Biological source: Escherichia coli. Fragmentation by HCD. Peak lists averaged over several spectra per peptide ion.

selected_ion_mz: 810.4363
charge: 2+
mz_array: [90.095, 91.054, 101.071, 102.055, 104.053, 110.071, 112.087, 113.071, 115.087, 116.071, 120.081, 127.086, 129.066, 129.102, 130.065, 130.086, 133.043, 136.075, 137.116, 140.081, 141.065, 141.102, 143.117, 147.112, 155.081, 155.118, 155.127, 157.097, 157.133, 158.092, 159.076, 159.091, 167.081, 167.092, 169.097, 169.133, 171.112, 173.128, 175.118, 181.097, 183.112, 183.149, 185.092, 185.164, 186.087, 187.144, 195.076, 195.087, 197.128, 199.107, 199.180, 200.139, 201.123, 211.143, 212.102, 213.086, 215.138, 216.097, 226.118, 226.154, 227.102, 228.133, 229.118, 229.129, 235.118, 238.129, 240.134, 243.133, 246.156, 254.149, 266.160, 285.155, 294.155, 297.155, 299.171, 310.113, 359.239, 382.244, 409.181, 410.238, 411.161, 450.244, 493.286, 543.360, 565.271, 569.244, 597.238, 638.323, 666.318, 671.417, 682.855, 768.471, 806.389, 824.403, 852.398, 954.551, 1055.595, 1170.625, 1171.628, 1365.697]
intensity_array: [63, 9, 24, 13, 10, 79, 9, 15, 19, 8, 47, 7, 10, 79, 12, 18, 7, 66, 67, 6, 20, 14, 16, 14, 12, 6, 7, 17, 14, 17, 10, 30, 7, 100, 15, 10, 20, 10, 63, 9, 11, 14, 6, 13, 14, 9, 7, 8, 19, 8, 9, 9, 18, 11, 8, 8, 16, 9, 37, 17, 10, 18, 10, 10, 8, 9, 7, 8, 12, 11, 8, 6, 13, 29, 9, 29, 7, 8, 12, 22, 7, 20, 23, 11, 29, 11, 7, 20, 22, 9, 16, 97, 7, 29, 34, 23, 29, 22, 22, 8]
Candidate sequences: {"GVVH(cam)DTWPQALIAR": "99%"}
Monoisotopic mass: 1618.8580 Da
Cleavages seen: 11 of 13
Order not fixed by the main ion series: G1-V2, A10-L11
Ion assignments: 175.118: y1; 246.156: y2; 359.239: y3; 543.360: y5; 671.417: y6; 768.471: y7; 954.551: y8; 1055.595: y9; 1170.625: y10; 682.855: y11^2; 157.097: b2; 450.244: b4; 565.271: b5; 666.318: b6; 852.398: b7; 158.092: y1-NH3; 229.129: y2-NH3; 129.102: a2; 638.323: a6; 824.403: a7; 297.155: internal-PQA; 409.181: internal-VH(cam)D; 410.238: internal-PQAL; 411.161: internal-H(cam)DT; 597.238: internal-H(cam)DTW; 101.071: imm(Q); 110.071: imm(H); 112.087: imm(R-NH3); 159.091: imm(W); 1171.628: y10 iso1